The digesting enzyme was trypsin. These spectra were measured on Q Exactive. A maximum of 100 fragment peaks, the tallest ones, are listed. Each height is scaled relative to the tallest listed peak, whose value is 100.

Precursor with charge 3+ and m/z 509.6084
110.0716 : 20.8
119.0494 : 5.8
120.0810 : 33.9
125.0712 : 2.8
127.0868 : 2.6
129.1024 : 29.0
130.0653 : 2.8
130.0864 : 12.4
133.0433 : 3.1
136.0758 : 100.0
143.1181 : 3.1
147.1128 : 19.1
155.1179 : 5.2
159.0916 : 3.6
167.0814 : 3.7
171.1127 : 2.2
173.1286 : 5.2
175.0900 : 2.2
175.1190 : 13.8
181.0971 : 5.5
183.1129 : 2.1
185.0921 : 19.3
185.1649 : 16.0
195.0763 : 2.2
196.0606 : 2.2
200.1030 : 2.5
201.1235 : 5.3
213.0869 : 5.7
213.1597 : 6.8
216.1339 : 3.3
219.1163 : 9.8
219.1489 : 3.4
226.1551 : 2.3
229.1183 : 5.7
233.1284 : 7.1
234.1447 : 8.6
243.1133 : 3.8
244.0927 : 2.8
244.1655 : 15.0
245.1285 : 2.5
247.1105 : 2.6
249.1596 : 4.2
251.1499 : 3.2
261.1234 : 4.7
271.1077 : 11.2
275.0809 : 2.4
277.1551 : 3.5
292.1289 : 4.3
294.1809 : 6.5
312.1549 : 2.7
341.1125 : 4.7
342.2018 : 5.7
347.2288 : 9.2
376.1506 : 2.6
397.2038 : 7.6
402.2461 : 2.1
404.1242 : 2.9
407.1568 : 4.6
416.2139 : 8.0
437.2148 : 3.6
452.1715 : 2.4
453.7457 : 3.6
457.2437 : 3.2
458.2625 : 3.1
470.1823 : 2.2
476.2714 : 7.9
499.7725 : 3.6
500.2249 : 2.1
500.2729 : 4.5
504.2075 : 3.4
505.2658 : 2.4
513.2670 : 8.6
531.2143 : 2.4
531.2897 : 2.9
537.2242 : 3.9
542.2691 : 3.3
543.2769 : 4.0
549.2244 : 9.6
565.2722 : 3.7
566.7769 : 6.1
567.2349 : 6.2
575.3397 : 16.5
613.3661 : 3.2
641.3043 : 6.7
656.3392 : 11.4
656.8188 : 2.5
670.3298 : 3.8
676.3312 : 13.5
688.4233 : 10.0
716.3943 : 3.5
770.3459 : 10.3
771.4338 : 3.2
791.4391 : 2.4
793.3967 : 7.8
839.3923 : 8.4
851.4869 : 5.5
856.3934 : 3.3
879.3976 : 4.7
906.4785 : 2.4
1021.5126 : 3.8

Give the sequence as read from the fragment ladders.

Precursor m/z = 509.6084, charge = 3+, neutral mass = 1525.803 Da.

Start at 19.018 (water plus a proton) and follow the y series from the C-terminus:
y1 147.1128: +128.0950 = K
y2 234.1447: +87.0319 = S
y3 347.2288: +113.0841 = L/I
y4 476.2714: +129.0426 = E
y5 575.3397: +99.0683 = V
y6 688.4233: +113.0836 = L/I
y7 851.4869: +163.0636 = Y
Taking the last y ion from MH+ leaves 675.32 = a gap that this step does not resolve

From a start of one proton (1.007), the b ions read from the N-terminal end:
b? 416.2139: +415.2066 = a gap that this step does not resolve
b? 513.2670: +97.0531 = P
b? 676.3312: +163.0642 = Y
b? 839.3923: +163.0611 = Y

That gives [415.2066 Da]PYYLVELSK; these steps do not settle the rest. L = Leu or Ile.

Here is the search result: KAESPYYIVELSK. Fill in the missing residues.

415.2066 = KAES (calculated 415.207)
Peptide mass: 1525.803 Da (calculated).

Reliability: confident, 99%
Fragment annotation: 129.1024 is y_1-H2O, 130.0864 is y_1-NH3, 136.0758 is imm(Y), 147.1128 is y_1, 183.1129 is b_2-NH3, 216.1339 is y_2-H2O, 234.1447 is y_2, 312.1549 is b_3-NH3, 342.2018 is internal IVE, 347.2288 is y_3, 416.2139 is b_4, 458.2625 is y_4-H2O, 476.2714 is y_4, 505.2658 is internal YIVE, 513.2670 is b_5, 575.3397 is y_5, 676.3312 is b_6, 688.4233 is y_6, 839.3923 is b_7, 851.4869 is y_7